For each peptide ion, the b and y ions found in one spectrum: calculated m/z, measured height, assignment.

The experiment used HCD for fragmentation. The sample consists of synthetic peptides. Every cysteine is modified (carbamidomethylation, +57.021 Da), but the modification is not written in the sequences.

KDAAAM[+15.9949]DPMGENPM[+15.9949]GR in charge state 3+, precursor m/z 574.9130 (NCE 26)
175.119 : 1 [y(1)] / 232.140 : 5 [y(2)] / 238.618 : 22 [y(4)^2] / 244.129 : 2 [b(2)] / 295.639 : 13 [y(5)^2] / 302.642 : 8 [b(6)^2] / 315.166 : 5 [b(3)] / 360.161 : 19 [y(6)^2] /
379.176 : 5 [y(3)] / 386.203 : 6 [b(4)] / 388.671 : 5 [y(7)^2] / 408.681 : 53 [b(8)^2] / 457.241 : 14 [b(5)] / 474.202 : 3 [b(9)^2] / 476.229 : 65 [y(4)] / 502.718 : 58 [y(9)^2] /
560.232 : 6 [y(10)^2] / 567.234 : 2 [b(11)^2] / 590.271 : 39 [y(5)] / 604.276 : 12 [b(6)] / 624.255 : 6 [b(12)^2] / 719.314 : 100 [y(6)] / 776.336 : 89 [y(7)] / 816.356 : 22 [b(8)] /
907.376 : 18 [y(8)] / 947.396 : 25 [b(9)] / 1004.429 : 22 [y(9)] / 1119.456 : 2 [y(10)] / 1133.460 : 8 [b(11)] / 1247.503 : 2 [b(12)]

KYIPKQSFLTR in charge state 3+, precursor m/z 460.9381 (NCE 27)
175.119 : 7 [y(1)] / 268.663 : 2 [y(4)^2] / 276.167 : 10 [y(2)] / 292.166 : 5 [b(2)] / 315.702 : 4 [b(5)^2] / 376.208 : 5 [y(6)^2] / 379.732 : 5 [b(6)^2] / 389.251 : 21 [y(3)] /
405.250 : 18 [b(3)] / 423.248 : 2 [b(7)^2] / 440.256 : 9 [y(7)^2] / 488.782 : 100 [y(8)^2] / 502.302 : 6 [b(4)] / 536.319 : 26 [y(4)] / 545.324 : 26 [y(9)^2] / 623.351 : 72 [y(5)] /
626.856 : 30 [y(10)^2] / 630.397 : 17 [b(5)] / 751.410 : 35 [y(6)] / 879.505 : 7 [y(7)] / 976.557 : 24 [y(8)]

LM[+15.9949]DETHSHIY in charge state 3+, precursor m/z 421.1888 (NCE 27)
182.081 : 88 [y(1)] / 261.127 : 14 [b(2)] / 295.165 : 40 [y(2)] / 328.661 : 6 [y(5)^2] / 372.155 : 5 [b(6)^2] / 376.154 : 6 [b(3)] / 379.185 : 20 [y(6)^2] / 415.671 : 3 [b(7)^2] /
432.224 : 8 [y(3)] / 443.706 : 13 [y(7)^2] / 484.201 : 87 [b(8)^2] / 501.220 : 67 [y(8)^2] / 505.196 : 4 [b(4)] / 519.256 : 22 [y(4)] / 540.743 : 9 [b(9)^2] / 574.737 : 100 [y(9)^2] /
656.315 : 14 [y(5)] / 743.303 : 5 [b(6)] / 757.363 : 17 [y(6)] / 830.335 : 13 [b(7)] / 886.405 : 8 [y(7)] / 967.394 : 21 [b(8)] / 1001.432 : 7 [y(8)]

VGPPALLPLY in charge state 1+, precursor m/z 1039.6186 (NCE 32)
254.150 : 8 [b(3)] / 392.218 : 29 [y(3)] / 422.240 : 24 [b(5)] / 505.302 : 18 [y(4)] / 535.324 : 88 [b(6)] / 648.408 : 100 [b(7)] / 745.461 : 6 [b(8)] / 786.476 : 3 [y(7)] /
858.545 : 5 [b(9)] / 883.529 : 32 [y(8)]

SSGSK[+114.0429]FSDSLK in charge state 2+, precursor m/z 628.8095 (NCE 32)
147.113 : 31 [y(1)] / 175.071 : 18 [b(2)] / 232.093 : 4 [b(3)] / 260.197 : 9 [y(2)] / 319.125 : 5 [b(4)] / 347.229 : 29 [y(3)] / 462.256 : 14 [y(4)] / 469.751 : 20 [y(7)^2] /
513.267 : 35 [y(8)^2] / 541.777 : 41 [y(9)^2] / 549.288 : 52 [y(5)] / 561.263 : 7 [b(5)] / 585.293 : 28 [y(10)^2] / 696.356 : 100 [y(6)] / 708.331 : 6 [b(6)] / 795.363 : 2 [b(7)] /
910.390 : 4 [b(8)] / 938.494 : 25 [y(7)] / 997.422 : 3 [b(9)] / 1025.526 : 17 [y(8)] / 1082.548 : 30 [y(9)] / 1110.506 : 2 [b(10)] / 1169.580 : 1 [y(10)]